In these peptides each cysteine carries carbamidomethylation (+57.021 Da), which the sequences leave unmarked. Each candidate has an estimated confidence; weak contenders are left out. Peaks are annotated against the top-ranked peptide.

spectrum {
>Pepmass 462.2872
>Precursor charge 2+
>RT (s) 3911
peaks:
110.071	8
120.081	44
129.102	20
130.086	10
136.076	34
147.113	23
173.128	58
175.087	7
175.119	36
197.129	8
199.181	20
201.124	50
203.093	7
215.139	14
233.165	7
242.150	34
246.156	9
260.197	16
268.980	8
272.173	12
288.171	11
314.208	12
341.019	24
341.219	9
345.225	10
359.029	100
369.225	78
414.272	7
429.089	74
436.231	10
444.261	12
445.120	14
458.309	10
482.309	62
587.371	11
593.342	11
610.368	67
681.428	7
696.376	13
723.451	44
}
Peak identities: y(3) = 369.225, y(5) = 610.368, y(4) = 482.309, a(2) = 173.128, b(2) = 201.124, y(6) = 723.451, y(1) = 175.119, int(LQ) = 242.150, y(2) = 272.173, b(3) = 314.208, y(5)-NH3 = 593.342
Suggested sequence: SLLQLPPR
How sure: medium
Other possibilities: none close

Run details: Organism of origin: Homo sapiens. Decellularized ECM scaffolds homogenized, reduced (DTT), alkylated (CAA), deglycosylated (PNGase F), trypsin digested in SDC, C18 stage-tip desalted; nanoLC-MS/MS on ReproSil C18, 90 min gradient, Orbitrap Fusion Lumos, positive mode, DDA with HCD. Protein digestion was performed with trypsin. Instrument = Orbitrap Fusion Lumos; fragmentation = HCD.